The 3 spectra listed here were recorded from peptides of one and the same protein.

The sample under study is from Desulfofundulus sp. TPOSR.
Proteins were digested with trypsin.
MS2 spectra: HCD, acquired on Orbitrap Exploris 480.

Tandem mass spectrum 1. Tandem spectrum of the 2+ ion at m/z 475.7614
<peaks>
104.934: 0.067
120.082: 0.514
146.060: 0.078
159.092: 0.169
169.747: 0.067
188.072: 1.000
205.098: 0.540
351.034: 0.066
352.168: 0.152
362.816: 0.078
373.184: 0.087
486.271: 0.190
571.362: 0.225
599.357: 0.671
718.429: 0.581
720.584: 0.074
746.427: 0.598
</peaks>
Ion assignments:
599.36 → b5
746.43 → b6
718.43 → a6
205.10 → y1
120.08 → imm F
571.36 → a5
486.27 → b4
159.09 → imm W
352.17 → y2
373.18 → b3
Proposed sequence: TRDLLFW
Confidence in the match: 0.98
Other contenders: none

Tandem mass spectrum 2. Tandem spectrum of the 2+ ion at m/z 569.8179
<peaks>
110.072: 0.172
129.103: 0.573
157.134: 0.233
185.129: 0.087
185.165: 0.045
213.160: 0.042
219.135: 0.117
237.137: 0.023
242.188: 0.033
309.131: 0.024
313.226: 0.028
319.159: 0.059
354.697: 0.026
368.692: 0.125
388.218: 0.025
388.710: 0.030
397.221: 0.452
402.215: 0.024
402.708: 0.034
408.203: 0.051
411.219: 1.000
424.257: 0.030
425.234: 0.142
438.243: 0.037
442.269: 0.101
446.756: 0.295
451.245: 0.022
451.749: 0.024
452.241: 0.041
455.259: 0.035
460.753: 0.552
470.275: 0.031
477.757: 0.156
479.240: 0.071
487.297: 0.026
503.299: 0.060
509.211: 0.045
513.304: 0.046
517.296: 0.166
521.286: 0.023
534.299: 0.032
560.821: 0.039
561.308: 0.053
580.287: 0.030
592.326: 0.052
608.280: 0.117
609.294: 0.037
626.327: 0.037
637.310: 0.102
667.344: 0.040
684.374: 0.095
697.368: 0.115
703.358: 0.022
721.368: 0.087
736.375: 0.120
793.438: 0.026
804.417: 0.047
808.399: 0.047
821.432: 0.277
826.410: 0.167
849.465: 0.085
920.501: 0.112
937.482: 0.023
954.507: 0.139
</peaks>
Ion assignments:
411.22 → b8^2
460.75 → b9^2
821.43 → b8
157.13 → a2
110.07 → imm H
826.41 → y8
517.30 → b10^2
477.76 → y9^2
954.51 → y9
219.14 → y2
697.37 → y7
920.50 → b9
442.27 → b4
684.37 → b7
185.13 → b2
561.31 → precursor-17^2
408.20 → int. GNHV
808.40 → y8-18
513.30 → b5
185.17 → int. VI-28
213.16 → int. VI
452.24 → b9-17^2
667.34 → b7-17
626.33 → y6
402.71 → b8-17^2
242.19 → int. LK
534.30 → y10^2
424.26 → b4-18
313.23 → b3
793.44 → a8
309.13 → int. GNH
451.75 → b9-18^2
402.22 → b8-18^2
937.48 → y9-17
237.14 → int. HV
Proposed sequence: ALKEAGNHVIS
Confidence in the match: 0.99
Other contenders: none

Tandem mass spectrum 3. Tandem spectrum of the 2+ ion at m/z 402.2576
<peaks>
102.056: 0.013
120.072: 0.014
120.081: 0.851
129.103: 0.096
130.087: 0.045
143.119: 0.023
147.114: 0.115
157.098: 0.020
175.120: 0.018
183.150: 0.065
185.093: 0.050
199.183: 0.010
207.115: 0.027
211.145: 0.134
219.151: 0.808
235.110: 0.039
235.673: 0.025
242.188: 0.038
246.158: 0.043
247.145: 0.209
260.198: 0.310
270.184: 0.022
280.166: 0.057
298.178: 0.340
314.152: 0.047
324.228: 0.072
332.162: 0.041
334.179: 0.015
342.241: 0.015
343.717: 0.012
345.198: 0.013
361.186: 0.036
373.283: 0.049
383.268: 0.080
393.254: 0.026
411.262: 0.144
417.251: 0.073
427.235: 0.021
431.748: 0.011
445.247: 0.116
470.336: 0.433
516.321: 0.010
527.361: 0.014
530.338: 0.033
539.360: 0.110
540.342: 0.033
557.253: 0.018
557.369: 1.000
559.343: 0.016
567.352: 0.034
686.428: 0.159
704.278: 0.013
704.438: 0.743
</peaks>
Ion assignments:
557.37 → y5
120.08 → imm F
219.15 → a2
704.44 → y6
470.34 → y4
298.18 → int. SPI
260.20 → y2
247.15 → b2
686.43 → y6-18
411.26 → int. SPII
211.15 → int. PI
445.25 → int. FSPI
147.11 → y1
539.36 → y5-18
129.10 → y1-18
324.23 → int. PII
183.15 → int. PI-28
280.17 → int. SPI-18
185.09 → int. SP
373.28 → y3
314.15 → int. FSP-18
130.09 → y1-17
332.16 → int. FSP
235.11 → int. FS
242.19 → y2-18
540.34 → y5-17
207.12 → int. FS-28
393.25 → precursor-18^2
235.67 → y4^2
270.18 → y5-18^2
157.10 → int. SP-28
334.18 → b3
343.72 → y6-18^2
Proposed sequence: VFSPIIK
Confidence in the match: 0.99
Other contenders: none

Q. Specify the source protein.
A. Ferredoxin--NADP+ reductase (SAMN02745219_02205, A0A1M6I5J4, Desulfofundulus thermosubterraneus).

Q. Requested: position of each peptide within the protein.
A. VFSPIIK (9-15), ALKEAGNHVIS (119-129), TRDLLFW (135-141).

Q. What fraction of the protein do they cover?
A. The coverage comes to 25 of 283 residues, or 9%.